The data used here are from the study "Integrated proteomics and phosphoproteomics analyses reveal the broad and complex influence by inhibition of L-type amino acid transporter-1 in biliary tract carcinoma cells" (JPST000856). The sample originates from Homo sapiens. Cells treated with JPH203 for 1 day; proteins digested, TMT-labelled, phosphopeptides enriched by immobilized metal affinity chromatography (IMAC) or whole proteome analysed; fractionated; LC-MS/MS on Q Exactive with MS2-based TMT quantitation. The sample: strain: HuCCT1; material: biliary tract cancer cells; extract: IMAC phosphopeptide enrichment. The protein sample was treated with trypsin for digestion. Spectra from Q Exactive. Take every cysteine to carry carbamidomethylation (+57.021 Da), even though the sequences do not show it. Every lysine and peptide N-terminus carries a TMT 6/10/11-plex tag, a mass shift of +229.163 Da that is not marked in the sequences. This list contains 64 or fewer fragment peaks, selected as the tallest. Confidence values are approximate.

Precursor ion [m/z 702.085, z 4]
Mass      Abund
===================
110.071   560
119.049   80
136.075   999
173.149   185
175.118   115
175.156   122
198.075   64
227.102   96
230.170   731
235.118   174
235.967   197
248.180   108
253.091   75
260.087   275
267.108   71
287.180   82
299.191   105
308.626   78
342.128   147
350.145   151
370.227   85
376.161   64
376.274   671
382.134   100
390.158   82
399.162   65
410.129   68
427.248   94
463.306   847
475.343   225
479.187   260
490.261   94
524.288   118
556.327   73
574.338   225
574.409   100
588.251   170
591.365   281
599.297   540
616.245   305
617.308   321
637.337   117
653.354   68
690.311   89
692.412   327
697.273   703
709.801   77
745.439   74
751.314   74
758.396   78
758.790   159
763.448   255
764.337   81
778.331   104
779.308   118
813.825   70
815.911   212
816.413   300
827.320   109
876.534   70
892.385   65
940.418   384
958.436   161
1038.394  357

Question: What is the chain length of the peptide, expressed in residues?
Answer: 20 residues.

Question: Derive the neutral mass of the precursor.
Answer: (m/z − 1.00728) × 4 = 2804.311 Da.

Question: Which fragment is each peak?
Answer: 376.274 (y1 +K) | 463.306 (y2 +S) | 591.365 (y3 +Q) | 692.412 (y4 +T) | 763.448 (y5 +A) | 876.534 (y6 +L) | 697.273 (b4) | 1038.394 (b7 +PED) | 758.790 (b11(2+)) | 827.320 (b12(2+) +H) | 574.338 (y3-NH3) | 287.180 (y3-H2O(2+)) | 745.439 (y5-H2O) | 758.396 (y11-H2O(2+)) | 427.248 (b2-H3PO4) | 599.297 (b4-H3PO4) | 940.418 (b7-H3PO4) | 709.801 (b11-H3PO4(2+)) | 778.331 (b12-H3PO4(2+)) | 227.102 (int PE) | 235.118 (int PH) | 253.091 (int HD) | 267.108 (int EH) | 342.128 (int DPE) | 350.145 (int DPH) | 382.134 (int HDE) | 479.187 (int EDPH) | 616.245 (int PHDEH) | 779.308 (int PHDEHY) | 110.071 (H immonium) | 136.075 (Y immonium) | 230.170 (intact tag)

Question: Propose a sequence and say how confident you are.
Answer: S(ph)QGDPEDPHDEHYLLATQSK
Estimated confidence: 0.99
Alternative assignments: n/a

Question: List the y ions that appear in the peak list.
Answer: y1, y2, y3, y4, y5 and y6.

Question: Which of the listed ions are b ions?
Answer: b4, b7, b11 and b12.

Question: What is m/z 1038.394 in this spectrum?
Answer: Ion: b7. m/z: 1038.394. Corresponds to the first 7 residues (SQGDPED), charge 1+.

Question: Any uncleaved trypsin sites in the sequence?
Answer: Count: 0.